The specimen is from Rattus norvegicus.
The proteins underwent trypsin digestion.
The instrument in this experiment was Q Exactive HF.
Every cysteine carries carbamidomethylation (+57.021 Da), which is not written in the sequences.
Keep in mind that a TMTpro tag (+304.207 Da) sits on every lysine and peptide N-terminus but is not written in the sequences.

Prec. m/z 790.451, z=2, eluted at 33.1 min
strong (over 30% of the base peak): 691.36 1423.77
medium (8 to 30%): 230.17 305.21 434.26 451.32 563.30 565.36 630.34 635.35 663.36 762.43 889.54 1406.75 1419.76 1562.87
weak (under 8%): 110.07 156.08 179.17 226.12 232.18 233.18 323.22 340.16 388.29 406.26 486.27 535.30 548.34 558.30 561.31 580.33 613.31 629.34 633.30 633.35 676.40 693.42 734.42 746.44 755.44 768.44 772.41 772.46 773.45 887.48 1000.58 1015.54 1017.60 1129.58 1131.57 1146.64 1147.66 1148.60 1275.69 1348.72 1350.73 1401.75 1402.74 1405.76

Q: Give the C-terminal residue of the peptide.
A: Lysine, written K.

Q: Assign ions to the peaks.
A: 226.12 -> PQ internal, 305.21 -> tag ion, 340.16 -> PQN internal, 406.26 -> a1, 434.26 -> b1, 451.32 -> y1, 535.30 -> a2, 548.34 -> y2-17, 563.30 -> b2, 565.36 -> y2, 663.36 -> a3, 676.40 -> y3-17, 691.36 -> b3, 693.42 -> y3, 772.41 -> b4-18, 772.46 -> y4-18, 773.45 -> y4-17, 887.48 -> b5, 889.54 -> y5, 1000.58 -> y6-17, 1015.54 -> b6, 1017.60 -> y6, 1129.58 -> b7, 1146.64 -> y7

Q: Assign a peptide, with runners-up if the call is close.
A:
  EEQVPQNK [very strong, 99%]

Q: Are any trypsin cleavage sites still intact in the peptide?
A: It has none.

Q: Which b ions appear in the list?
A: b1, b2, b3, b5, b6 and b7.

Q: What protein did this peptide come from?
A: L-lactate dehydrogenase A chain (Ldha, P04642), residues 15 to 22 (not unique: other genes encoding it, 3).